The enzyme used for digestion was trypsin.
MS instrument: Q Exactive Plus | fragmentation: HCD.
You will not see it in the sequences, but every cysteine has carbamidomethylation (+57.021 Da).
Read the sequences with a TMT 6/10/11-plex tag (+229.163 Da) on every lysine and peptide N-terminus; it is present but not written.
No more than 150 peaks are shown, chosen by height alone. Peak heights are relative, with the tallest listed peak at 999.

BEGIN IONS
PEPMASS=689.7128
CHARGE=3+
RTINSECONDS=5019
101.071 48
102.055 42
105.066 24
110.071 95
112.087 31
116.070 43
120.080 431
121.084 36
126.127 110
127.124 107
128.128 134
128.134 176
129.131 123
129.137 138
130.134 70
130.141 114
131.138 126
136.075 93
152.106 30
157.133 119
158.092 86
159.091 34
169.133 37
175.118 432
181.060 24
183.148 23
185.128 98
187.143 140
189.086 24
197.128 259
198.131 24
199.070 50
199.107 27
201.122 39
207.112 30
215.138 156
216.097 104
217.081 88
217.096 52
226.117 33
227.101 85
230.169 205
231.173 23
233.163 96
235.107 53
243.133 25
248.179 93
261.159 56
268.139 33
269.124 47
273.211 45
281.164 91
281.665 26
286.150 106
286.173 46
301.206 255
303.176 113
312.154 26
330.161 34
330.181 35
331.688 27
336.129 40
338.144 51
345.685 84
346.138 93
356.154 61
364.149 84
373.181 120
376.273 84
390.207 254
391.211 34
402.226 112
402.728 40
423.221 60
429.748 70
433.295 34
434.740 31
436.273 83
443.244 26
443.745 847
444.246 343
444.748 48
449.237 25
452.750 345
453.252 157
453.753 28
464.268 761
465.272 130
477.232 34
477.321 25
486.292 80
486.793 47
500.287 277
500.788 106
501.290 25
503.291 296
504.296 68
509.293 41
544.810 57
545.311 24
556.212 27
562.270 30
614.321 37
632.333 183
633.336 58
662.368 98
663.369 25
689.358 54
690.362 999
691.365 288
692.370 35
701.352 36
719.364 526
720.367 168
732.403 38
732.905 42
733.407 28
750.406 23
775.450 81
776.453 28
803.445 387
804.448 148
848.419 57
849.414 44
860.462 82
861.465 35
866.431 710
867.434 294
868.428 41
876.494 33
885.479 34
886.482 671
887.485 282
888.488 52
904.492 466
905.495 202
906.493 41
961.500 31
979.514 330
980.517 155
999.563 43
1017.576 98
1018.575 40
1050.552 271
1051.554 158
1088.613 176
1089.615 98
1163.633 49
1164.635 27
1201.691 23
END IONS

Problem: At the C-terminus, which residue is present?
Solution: R, that is, arginine.

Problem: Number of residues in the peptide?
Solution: It contains 16 residues.

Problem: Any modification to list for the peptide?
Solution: None to report.

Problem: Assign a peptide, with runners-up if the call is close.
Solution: AYPELTLAIFSEISQR
Confidence in the match: 99%

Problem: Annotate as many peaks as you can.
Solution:
- 101.071: Q immonium
- 102.055: E immonium
- 112.087: R-NH3 immonium
- 120.080: F immonium
- 121.084: F immonium iso1
- 126.127: tag reporter
- 127.124: tag reporter
- 128.128: tag reporter
- 128.134: tag reporter
- 129.131: tag reporter
- 129.137: tag reporter
- 130.134: tag reporter
- 130.141: tag reporter
- 131.138: tag reporter
- 136.075: Y immonium
- 157.133: int LA-CO
- 158.092: y1-NH3
- 175.118: y1
- 185.128: int LA
- 187.143: int LT-CO
- 189.086: int SE-CO
- 197.128: int LT-H2O
- 198.131: int LT-H2O iso1
- 199.070: int SE-H2O
- 199.107: int PE-CO
- 201.122: int IS
- 207.112: int FS-CO
- 215.138: int LT
- 216.097: int SQ
- 217.081: int SE
- 217.096: int FS-H2O
- 227.101: int PE
- 230.169: whole tag
- 231.173: whole tag iso1
- 233.163: int IF-CO
- 235.107: int FS
- 243.133: int EL
- 261.159: int IF
- 273.211: a1
- 286.150: y2-NH3
- 286.173: int TLA
- 301.206: b1
- 303.176: y2
- 312.154: int SEI-H2O
- 330.161: int SEI
- 346.138: int FSE-H2O
- 364.149: int FSE
- 373.181: y3-NH3
- 390.207: y3
- 391.211: y3 iso1
- 436.273: a2
- 464.268: b2
- 465.272: b2 iso1
- 477.232: int IFSE
- 503.291: y4
- 504.296: y4 iso1
- 614.321: y5-H2O
- 632.333: y5
- 633.336: y5 iso1
- 701.352: y6-H2O
- 719.364: y6
- 720.367: y6 iso1
- 775.450: a5
- 776.453: a5 iso1
- 803.445: b5
- 804.448: b5 iso1
- 848.419: y7-H2O
- 866.431: y7
- 867.434: y7 iso1
- 876.494: a6
- 886.482: b6-H2O
- 887.485: b6-H2O iso1
- 888.488: b6-H2O iso2
- 904.492: b6
- 905.495: b6 iso1
- 906.493: b6 iso2
- 961.500: y8-H2O
- 979.514: y8
- 980.517: y8 iso1
- 999.563: b7-H2O
- 1017.576: b7
- 1018.575: b7 iso1
- 1050.552: y9
- 1051.554: y9 iso1
- 1088.613: b8
- 1089.615: b8 iso1
- 1163.633: y10
- 1164.635: y10 iso1
- 1201.691: b9